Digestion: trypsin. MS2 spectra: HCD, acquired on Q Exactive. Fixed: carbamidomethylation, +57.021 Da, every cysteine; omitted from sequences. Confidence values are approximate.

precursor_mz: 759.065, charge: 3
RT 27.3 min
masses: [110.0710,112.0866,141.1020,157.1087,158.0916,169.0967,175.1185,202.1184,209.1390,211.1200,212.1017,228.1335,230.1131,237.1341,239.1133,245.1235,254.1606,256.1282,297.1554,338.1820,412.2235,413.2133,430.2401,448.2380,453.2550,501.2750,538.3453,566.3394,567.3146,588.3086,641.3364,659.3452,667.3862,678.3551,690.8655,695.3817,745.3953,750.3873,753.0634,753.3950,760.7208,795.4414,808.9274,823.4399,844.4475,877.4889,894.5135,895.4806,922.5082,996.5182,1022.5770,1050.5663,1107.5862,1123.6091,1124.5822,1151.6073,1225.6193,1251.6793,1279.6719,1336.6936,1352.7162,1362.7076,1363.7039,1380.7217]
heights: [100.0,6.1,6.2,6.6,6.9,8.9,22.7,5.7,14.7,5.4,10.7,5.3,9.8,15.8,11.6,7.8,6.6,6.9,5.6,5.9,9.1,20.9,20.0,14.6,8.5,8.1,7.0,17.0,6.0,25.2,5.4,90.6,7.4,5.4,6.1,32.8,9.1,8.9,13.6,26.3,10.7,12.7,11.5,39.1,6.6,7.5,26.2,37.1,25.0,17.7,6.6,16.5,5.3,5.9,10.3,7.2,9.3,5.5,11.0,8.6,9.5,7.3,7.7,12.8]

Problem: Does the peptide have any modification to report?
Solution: No reportable modification.

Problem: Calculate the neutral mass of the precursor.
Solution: Using (m/z − 1.00728) × 3, the mass is 2274.173 Da.

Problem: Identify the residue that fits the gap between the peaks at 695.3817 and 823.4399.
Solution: The spacing of 128.0582 matches glutamine (Q), whose residue mass is 128.0586.

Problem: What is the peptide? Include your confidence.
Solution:
1) RPQAIEQVQTQTHVASAPASR [firm, 99%]

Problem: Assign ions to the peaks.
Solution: 110.0710 imm. H; 112.0866 imm. R-NH3; 141.1020 AP-CO internal; 157.1087 y_1-H2O+; 158.0916 y_1-NH3+; 169.0967 AP internal; 175.1185 y_1+; 202.1184 QT-CO internal; 211.1200 TH-CO internal; 212.1017 QT-H2O internal; 228.1335 QV internal; 230.1131 QT internal; 237.1341 b_2-NH3+; 239.1133 TH internal; 245.1235 y_2-NH3+; 254.1606 b_2+; 256.1282 SAP internal; 297.1554 PQA internal; 338.1820 THV internal; 412.2235 b_7++; 413.2133 y_4-NH3+; 430.2401 y_4+; 448.2380 y_9++; 453.2550 b_4+; 501.2750 y_5+; 538.3453 a_5+; 566.3394 b_5+; 588.3086 y_6+; 641.3364 y_7-H2O+; 659.3452 y_7+; 667.3862 a_6+; 678.3551 b_6-NH3+; 690.8655 b_12++; 695.3817 b_6+; 750.3873 b_13-H2O++; 753.0634 p-H2O+++; 753.3950 p-NH3+++; 795.4414 a_7+; 808.9274 b_14++; 823.4399 b_7+; 844.4475 b_15++; 894.5135 a_8+; 895.4806 y_9+; 922.5082 b_8+; 996.5182 y_10+; 1022.5770 a_9+; 1050.5663 b_9+; 1124.5822 y_11+; 1151.6073 b_10+; 1225.6193 y_12+; 1251.6793 a_11+; 1279.6719 b_11+; 1352.7162 a_12+; 1362.7076 b_12-H2O+; 1363.7039 b_12-NH3+; 1380.7217 b_12+

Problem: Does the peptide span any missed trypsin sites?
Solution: None.

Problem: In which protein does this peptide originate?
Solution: AT-rich interactive domain-containing protein 2 (ARID2, Q68CP9), residues 482 to 502.

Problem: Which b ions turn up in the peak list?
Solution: b2, b4, b5, b6, b7, b8, b9, b10, b11, b12, b14 and b15.

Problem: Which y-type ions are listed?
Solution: y1, y4, y5, y6, y7, y9, y10, y11 and y12.